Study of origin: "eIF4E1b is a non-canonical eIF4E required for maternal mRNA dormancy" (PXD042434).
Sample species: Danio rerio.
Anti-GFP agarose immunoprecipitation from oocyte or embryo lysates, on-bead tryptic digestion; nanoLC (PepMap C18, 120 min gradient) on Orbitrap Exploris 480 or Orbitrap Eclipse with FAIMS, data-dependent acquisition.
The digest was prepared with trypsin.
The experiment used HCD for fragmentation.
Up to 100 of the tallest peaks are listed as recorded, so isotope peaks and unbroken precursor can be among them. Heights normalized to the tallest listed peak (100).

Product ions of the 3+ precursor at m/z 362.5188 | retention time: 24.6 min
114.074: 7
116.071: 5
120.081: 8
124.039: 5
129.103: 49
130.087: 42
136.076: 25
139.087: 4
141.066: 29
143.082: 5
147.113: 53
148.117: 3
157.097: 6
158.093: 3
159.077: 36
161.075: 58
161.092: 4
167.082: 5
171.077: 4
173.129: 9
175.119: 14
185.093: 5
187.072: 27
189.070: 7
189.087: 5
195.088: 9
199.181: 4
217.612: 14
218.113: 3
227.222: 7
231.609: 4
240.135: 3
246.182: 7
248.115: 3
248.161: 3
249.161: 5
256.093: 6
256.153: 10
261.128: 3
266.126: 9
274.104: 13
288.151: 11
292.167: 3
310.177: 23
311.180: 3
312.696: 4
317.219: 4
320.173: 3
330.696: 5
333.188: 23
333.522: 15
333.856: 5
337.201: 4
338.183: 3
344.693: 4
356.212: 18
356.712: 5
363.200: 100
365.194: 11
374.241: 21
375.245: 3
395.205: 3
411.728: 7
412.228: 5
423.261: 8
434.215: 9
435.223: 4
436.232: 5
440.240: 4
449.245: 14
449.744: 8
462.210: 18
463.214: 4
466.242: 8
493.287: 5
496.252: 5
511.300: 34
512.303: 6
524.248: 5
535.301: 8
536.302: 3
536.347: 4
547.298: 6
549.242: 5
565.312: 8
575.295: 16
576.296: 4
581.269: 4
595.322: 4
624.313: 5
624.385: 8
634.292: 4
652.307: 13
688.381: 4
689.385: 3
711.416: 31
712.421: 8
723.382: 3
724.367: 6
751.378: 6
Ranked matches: {"GMGESLHGAVK": 0.99}
Mods: none
Elemental formula: C45H76N14O15S
Calculated mass: 1084.5335 Da
Share of listed intensity explained: 42%
Backbone bonds with an ion: 8 of 10
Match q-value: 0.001
Specificity: one end was not made by the enzyme
Peak assignments:
- y1 +K, 147.11
- y2 +V, 246.18
- y3 +A, 317.22
- y4 +G, 374.24
- y5 +H, 511.30
- y5++, 256.15
- y6 +L, 624.39
- y6++, 312.70
- y7 +S, 711.42
- y7++, 356.21
- y9++ +GE, 449.25
- b2 +GM, 189.07
- y1-H2O, 129.10
- y1-NH3, 130.09
- y8-H2O++, 411.73
- y9-H2O++, 440.24
- a2, 161.08
- internal GES-H2O, 256.09
- internal HGA, 266.13
- internal GES, 274.10
- internal SLH-H2O, 320.17
- internal SLH, 338.18
- internal HGAV, 365.19
- internal SLHG, 395.21
- y1 isotope, 148.12
- y7++ isotope, 356.71
- y4 isotope, 375.25
- y8-H2O++ isotope, 412.23
- y9++ isotope, 449.74
- y5 isotope, 512.30
- y7 isotope, 712.42